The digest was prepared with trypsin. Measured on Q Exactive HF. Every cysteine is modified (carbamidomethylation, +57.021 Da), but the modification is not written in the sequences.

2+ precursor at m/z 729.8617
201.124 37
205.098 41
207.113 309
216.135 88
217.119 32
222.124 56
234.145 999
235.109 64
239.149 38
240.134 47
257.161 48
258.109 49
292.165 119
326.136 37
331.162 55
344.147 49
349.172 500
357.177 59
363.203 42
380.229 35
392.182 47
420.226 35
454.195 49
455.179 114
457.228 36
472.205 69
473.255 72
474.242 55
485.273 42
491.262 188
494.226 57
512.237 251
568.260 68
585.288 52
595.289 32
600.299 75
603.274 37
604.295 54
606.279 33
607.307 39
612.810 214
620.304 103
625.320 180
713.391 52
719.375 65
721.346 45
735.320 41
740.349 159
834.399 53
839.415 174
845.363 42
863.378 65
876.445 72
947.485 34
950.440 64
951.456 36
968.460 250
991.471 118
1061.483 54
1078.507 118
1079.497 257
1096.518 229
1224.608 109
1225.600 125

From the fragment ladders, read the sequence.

The neutral mass is 1457.709 Da for the 2+ precursor at m/z 729.8617.

y ladder, read from the C-terminal end, beginning with water plus a proton (19.018):
y2 234.145: +215.127 = a gap consistent with K + S
y3 349.172: +115.027 = a gap consistent with D
y4 512.237: +163.065 = Y
y5 625.320: +113.083 = L/I
y6 740.349: +115.029 = D
y7 839.415: +99.066 = V
y8 968.460: +129.045 = E
y9 1096.518: +128.058 = Q
y10 1224.608: +128.090 = K
From the final y ion to the whole peptide (MH+): 234.11 = a gap consistent with A + Y, or F + S, or H + P

b ions: N-terminus first, starting mass one proton (1.007):
b2 235.109: +234.102 = a gap consistent with A + Y, or F + S, or H + P
b3 363.203: +128.094 = K
b4 491.262: +128.059 = Q
b5 620.304: +129.042 = E
b6 719.375: +99.071 = V
b7 834.399: +115.024 = D
b8 947.485: +113.086 = L/I

These singly charged ions give only part of the sequence: [234.102]KQEVDLY[115.027][215.127]. Any L could be I.

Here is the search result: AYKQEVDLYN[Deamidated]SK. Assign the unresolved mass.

AY weighs 234.100, for the gap of 234.102.
N[Deamidated] weighs 115.027, for the gap of 115.027.
SK weighs 215.127, for the gap of 215.127.
Total: 1457.704 Da calculated, 1457.709 Da from the precursor.

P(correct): 0.99
Annotated peaks: 234.145 y2; 349.172 y3; 512.237 y4; 625.320 y5; 740.349 y6; 839.415 y7; 968.460 y8; 1096.518 y9; 1224.608 y10; 612.810 y10++; 235.109 b2; 363.203 b3; 491.262 b4; 620.304 b5; 719.375 b6; 834.399 b7; 947.485 b8; 474.242 b8++; 216.135 y2-H2O; 217.119 y2-NH3; 331.162 y3-H2O; 494.226 y4-H2O; 607.307 y5-H2O; 950.440 y8-H2O; 1078.507 y9-H2O; 1079.497 y9-NH3; 473.255 b4-H2O; 603.274 b5-NH3; 207.113 a2; 721.346 precursor-NH3++; 257.161 int(KQ); 258.109 int(QE); 292.165 int(YK); 326.136 int(EVD-H2O); 344.147 int(EVD); 357.177 int(QEV); 392.182 int(DLY); 420.226 int(YKQ); 457.228 int(EVDL); 472.205 int(QEVD); 485.273 int(KQEV); 1225.600 y10 isotope